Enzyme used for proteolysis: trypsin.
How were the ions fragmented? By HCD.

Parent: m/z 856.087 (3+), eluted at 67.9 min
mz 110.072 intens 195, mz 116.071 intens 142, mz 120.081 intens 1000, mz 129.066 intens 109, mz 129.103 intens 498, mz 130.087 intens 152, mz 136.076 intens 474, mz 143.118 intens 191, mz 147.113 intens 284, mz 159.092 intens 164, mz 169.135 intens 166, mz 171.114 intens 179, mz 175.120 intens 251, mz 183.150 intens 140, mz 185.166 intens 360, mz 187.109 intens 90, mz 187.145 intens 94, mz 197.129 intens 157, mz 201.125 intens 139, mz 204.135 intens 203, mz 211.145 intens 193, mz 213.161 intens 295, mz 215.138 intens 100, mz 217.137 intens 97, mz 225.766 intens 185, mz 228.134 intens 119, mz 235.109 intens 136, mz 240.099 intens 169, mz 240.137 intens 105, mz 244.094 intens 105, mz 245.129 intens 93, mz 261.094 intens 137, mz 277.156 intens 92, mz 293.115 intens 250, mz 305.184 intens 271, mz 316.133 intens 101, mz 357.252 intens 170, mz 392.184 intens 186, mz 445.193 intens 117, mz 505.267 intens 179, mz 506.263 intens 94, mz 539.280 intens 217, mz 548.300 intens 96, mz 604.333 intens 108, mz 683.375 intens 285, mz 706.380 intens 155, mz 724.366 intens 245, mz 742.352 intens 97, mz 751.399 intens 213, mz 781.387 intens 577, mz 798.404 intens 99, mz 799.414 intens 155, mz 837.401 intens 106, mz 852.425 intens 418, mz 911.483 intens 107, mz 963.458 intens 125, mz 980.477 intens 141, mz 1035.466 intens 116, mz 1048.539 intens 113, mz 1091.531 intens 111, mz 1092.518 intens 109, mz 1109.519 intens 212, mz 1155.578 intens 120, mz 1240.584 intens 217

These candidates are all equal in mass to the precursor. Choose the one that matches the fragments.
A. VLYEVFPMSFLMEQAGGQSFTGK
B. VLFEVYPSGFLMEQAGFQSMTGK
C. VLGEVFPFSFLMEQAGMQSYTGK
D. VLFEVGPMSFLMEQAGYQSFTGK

Candidate A: VLYEVFPMSFLMEQAGGQSFTGK. Counting the matched b and y ions gives 14 for A, 5 for B, 4 for C and 5 for D.

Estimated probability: 0.99
Peak annotations: {"F immonium": 120.081, "y8": 781.387, "y1-H2O": 129.103, "Y immonium": 136.076, "y9": 852.425, "a2": 185.166, "b2": 213.161, "y1": 147.113, "y3": 305.184, "int. YE": 293.115, "y7": 724.366, "y5": 539.280, "y12": 1240.584, "b6": 751.399, "y11": 1109.519, "y2": 204.135, "int. YEV": 392.184, "b4": 505.267, "y1-NH3": 130.087, "y10": 980.477, "int. ME": 261.094, "int. SF": 235.109, "y10-NH3": 963.458, "y11-H2O": 1091.531, "int. AG": 129.066, "b5": 604.333, "int. PMS": 316.133, "y14-NH3 2+": 742.352, "int. FP": 245.129, "int. LY": 277.156, "y2-NH3": 187.109}